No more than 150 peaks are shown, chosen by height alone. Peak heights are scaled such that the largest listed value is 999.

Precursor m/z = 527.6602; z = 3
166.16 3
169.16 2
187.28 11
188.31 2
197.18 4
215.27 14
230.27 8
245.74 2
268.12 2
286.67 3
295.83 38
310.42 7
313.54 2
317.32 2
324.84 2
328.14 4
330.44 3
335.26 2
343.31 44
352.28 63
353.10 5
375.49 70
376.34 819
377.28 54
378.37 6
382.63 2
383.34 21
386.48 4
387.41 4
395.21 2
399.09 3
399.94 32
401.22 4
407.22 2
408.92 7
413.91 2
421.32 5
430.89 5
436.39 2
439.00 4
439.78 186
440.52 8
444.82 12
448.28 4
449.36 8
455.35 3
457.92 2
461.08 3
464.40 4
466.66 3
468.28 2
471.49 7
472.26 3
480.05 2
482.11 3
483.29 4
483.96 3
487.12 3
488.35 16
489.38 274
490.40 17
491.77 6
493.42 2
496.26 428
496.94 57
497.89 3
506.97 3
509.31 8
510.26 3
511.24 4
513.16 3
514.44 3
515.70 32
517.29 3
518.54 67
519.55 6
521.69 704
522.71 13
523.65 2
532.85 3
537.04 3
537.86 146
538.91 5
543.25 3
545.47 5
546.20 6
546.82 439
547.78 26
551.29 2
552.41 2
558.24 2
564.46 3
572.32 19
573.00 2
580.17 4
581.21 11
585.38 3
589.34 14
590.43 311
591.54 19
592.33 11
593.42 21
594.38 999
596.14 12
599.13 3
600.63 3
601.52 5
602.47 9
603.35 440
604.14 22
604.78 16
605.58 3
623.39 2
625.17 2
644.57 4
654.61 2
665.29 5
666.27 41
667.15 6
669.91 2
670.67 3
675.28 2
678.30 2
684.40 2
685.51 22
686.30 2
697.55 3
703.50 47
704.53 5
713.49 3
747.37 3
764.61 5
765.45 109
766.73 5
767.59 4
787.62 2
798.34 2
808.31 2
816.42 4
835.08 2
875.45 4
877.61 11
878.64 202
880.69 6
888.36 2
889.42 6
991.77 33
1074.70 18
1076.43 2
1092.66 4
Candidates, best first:
- (tmt)-SFSDVLLTLK(tmt) 99%
Mods: a TMT 6/10/11-plex tag on the N-terminus and a TMT 6/10/11-plex tag on K10
Theoretical neutral mass: 1579.9591 Da
Matched intensity: 86%
Bonds covered: 6 of 9
Source protein: Major facilitator superfamily permease (PAPYR_4441, A0ABQ8UKE4)
Location: 265-274
Species: Paratrimastix pyriformis
Order not shown by the fragments: S1-D4
Matched peaks:
- y3++, 295.83
- y4++, 352.28
- y1+, 376.34
- y1+ M+1, 377.28
- b5++, 383.34
- y5-H2O++, 399.94
- b6++, 439.78
- y2+, 489.38
- y2+ M+1, 490.40
- b7++, 496.26
- precursor-H2O+++, 521.69
- b8-H2O++, 537.86
- b8++, 546.82
- y3+, 590.43
- y3+ M+1, 591.54
- b9-H2O++, 594.38
- b9++, 603.35
- b4+, 666.27
- b4+ M+1, 667.15
- y4-H2O+, 685.51
- y4+, 703.50
- y4+ M+1, 704.53
- b5+, 765.45
- b6+, 878.64
- b7+, 991.77

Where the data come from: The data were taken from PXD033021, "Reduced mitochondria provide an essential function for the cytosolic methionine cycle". The sample was sourced from Paratrimastix pyriformis. Sample details: material: cells; tmt channels: differential centrifugation subcellular fractions (LOPIT). Protein cleavage by trypsin. Recorded with CID fragmentation (instrument: Orbitrap Fusion). Fragment m/z values are accurate only to about 0.5.